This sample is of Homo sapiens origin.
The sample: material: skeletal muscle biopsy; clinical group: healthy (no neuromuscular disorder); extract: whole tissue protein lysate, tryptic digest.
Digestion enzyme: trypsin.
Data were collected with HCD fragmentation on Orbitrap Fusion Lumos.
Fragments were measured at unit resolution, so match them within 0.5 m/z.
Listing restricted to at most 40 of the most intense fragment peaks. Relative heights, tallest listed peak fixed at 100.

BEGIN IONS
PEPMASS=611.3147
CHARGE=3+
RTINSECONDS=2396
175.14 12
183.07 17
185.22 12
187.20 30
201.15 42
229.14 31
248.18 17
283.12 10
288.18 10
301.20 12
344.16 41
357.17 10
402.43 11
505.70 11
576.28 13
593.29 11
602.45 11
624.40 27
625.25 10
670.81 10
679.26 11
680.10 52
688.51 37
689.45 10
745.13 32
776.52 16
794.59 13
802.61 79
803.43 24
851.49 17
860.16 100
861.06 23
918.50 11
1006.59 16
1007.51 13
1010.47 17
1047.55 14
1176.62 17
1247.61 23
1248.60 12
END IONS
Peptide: LDDLQAEEDKVNTLTK
P(correct): 0.99
Modified residues: none | Chemical formula: C77H130N20O31 | Calculated monoisotopic mass: 1830.9211 Da | Bond coverage: 11 of 15 | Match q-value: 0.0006 | Observed mass: 1830.922 Da
Annotation: 201.15 is a2 | 229.14 is b2 | 248.18 is y2 | 344.16 is b3 | 402.43 is y7++ | 576.28 is y5 | 624.40 is y11++ | 688.51 is y12++ | 745.13 is y13++ | 802.61 is y14++ | 860.16 is y15++ | 918.50 is y8 | 1047.55 is y9 | 1176.62 is y10 | 1247.61 is y11 | 1248.60 is y11 iso1